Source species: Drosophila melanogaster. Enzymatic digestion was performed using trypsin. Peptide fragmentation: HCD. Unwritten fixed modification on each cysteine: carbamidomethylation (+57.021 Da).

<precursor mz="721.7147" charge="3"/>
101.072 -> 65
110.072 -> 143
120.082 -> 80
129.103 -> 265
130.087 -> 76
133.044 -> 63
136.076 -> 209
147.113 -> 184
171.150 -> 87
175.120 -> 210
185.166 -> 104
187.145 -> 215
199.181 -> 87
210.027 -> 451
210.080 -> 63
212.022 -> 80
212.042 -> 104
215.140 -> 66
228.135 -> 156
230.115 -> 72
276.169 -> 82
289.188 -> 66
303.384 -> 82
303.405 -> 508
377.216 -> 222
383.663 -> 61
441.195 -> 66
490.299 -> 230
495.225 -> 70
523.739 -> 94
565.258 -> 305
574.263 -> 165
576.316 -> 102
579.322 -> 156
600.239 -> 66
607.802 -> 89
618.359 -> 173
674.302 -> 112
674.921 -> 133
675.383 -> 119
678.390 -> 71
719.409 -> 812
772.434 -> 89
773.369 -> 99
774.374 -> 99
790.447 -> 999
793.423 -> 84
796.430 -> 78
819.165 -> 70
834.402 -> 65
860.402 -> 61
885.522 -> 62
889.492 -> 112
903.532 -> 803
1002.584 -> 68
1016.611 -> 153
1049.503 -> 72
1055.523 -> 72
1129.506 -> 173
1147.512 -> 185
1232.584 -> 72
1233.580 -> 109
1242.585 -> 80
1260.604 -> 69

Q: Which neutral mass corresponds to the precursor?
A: 2162.122 Da, i.e. (m/z − 1.00728) × 3.

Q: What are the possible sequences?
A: VQDGHHVSEGTILATQLTTR
Probability: 0.99

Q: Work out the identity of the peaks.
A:
m/z 175.120: y1
m/z 276.169: y2
m/z 377.216: y3
m/z 490.299: y4
m/z 618.359: y5
m/z 719.409: y6
m/z 790.447: y7
m/z 903.532: y8
m/z 1016.611: y9
m/z 228.135: b2
m/z 674.302: b6
m/z 773.369: b7
m/z 860.402: b8
m/z 495.225: b9^2+
m/z 523.739: b10^2+
m/z 1147.512: b11
m/z 574.263: b11^2+
m/z 1260.604: b12
m/z 772.434: y7-H2O
m/z 885.522: y8-H2O
m/z 1129.506: b11-H2O
m/z 565.258: b11-H2O^2+
m/z 1242.585: b12-H2O
m/z 187.145: internal TI-CO
m/z 215.140: internal TI
m/z 230.115: internal TQ
m/z 101.072: imm. Q
m/z 110.072: imm. H
m/z 774.374: b7 M+1

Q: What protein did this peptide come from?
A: Large ribosomal subunit protein bL27m (mRpL27-RA, B5RJ05), residues 65 to 84 (not unique: other genes encoding it, 3).

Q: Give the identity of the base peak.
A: m/z 790.447: y7, the last 7 residues (ATQLTTR), charge 1+.

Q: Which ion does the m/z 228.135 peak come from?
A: Ion b2 is the peak at m/z 228.135: the first 2 residues (VQ), charge 1+.

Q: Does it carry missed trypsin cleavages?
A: Missed sites: 0.